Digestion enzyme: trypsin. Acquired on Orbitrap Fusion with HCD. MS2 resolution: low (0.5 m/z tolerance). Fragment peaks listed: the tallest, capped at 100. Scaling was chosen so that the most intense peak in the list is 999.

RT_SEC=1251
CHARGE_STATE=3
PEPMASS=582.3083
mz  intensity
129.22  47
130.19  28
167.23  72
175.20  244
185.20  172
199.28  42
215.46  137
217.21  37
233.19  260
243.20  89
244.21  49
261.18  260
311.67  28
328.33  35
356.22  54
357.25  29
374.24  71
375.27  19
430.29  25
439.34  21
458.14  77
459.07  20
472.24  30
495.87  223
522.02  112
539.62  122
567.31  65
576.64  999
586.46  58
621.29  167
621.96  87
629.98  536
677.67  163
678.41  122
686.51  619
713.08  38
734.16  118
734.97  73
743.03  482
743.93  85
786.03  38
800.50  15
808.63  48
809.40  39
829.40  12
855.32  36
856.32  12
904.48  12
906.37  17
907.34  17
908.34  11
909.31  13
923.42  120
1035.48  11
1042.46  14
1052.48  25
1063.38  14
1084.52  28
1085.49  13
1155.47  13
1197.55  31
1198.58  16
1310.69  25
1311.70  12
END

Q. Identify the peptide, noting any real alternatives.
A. EMIISEVRNNEVRR, 0.99

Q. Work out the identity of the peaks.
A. 175.20 = y1+; 430.29 = y3+; 472.24 = y7++; 522.02 = y8++; 586.46 = y9++; 629.98 = y10++; 686.51 = y11++; 458.14 = y11+++; 743.03 = y12++; 495.87 = y12+++; 808.63 = y13++; 539.62 = y13+++; 261.18 = b2+; 374.24 = b3+; 786.03 = b13++; 677.67 = y11-H2O++; 734.16 = y12-H2O++; 243.20 = b2-H2O+; 356.22 = b3-H2O+; 233.19 = a2+; 621.29 = y10-H2O++ or y10-NH3++; 576.64 = precursor-H2O+++; 375.27 = b3+ iso1